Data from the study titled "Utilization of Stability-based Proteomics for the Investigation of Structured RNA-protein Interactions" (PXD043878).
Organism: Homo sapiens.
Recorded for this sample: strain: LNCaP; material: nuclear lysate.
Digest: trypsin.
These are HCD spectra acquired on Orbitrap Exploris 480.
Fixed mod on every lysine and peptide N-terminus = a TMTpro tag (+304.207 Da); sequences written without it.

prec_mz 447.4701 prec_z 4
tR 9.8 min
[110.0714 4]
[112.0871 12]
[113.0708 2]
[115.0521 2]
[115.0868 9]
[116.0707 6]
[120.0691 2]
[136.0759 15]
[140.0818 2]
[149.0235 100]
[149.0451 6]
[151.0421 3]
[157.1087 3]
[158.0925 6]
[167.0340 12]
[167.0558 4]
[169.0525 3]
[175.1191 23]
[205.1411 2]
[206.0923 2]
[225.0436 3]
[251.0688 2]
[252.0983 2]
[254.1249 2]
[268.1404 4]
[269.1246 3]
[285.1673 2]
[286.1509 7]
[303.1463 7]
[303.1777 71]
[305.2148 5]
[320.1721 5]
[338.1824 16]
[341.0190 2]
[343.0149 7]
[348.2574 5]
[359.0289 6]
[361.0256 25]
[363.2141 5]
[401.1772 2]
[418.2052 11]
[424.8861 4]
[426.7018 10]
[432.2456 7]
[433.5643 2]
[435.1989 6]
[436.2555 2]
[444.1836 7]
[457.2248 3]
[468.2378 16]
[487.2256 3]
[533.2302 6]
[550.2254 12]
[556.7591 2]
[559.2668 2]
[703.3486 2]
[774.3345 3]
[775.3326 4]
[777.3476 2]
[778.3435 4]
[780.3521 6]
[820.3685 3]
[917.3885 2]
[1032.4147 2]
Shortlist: {"MGGRNDYRN[Deamidated]DQR": "99%"}
Molecular formula: C65[13C]7H116N24[15N]2O25S | Monoisotopic mass: 1785.8501 Da | Precursor error: +0.7 ppm | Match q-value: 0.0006 | Organism: Homo sapiens | Observed mass: 1785.851 Da | Order not fixed by the main ion series: G2-D6, Y7-R8
Fragment matches:
[110.0714 4] unassigned
[112.0871 12] immonium R-NH3
[113.0708 2] unassigned
[115.0521 2] unassigned
[115.0868 9] unassigned
[116.0707 6] unassigned
[120.0691 2] unassigned
[136.0759 15] immonium Y
[140.0818 2] unassigned
[149.0235 100] unassigned
[149.0451 6] unassigned
[151.0421 3] unassigned
[157.1087 3] y(1)-H2O
[158.0925 6] y(1)-NH3
[167.0340 12] unassigned
[167.0558 4] unassigned
[169.0525 3] unassigned
[175.1191 23] y(1)
[205.1411 2] unassigned
[206.0923 2] unassigned
[225.0436 3] unassigned
[251.0688 2] unassigned
[252.0983 2] unassigned
[254.1249 2] unassigned
[268.1404 4] unassigned
[269.1246 3] unassigned
[285.1673 2] y(2)-H2O
[286.1509 7] y(2)-NH3
[303.1463 7] unassigned
[303.1777 71] y(2)
[305.2148 5] cleaved tag
[320.1721 5] unassigned
[338.1824 16] unassigned
[341.0190 2] unassigned
[343.0149 7] unassigned
[348.2574 5] unassigned
[359.0289 6] unassigned
[361.0256 25] unassigned
[363.2141 5] unassigned
[401.1772 2] y(3)-NH3
[418.2052 11] y(3)
[424.8861 4] unassigned
[426.7018 10] y(6) 2+
[432.2456 7] unassigned
[433.5643 2] unassigned
[435.1989 6] int DYR
[436.2555 2] b(1)
[444.1836 7] unassigned
[457.2248 3] b(9) 3+
[468.2378 16] b(6) 2+
[487.2256 3] unassigned
[533.2302 6] y(4)
[550.2254 12] int DYRN[Deamidated]
[556.7591 2] unassigned
[559.2668 2] unassigned
[703.3486 2] unassigned
[774.3345 3] unassigned
[775.3326 4] unassigned
[777.3476 2] unassigned
[778.3435 4] unassigned
[780.3521 6] unassigned
[820.3685 3] unassigned
[917.3885 2] unassigned
[1032.4147 2] unassigned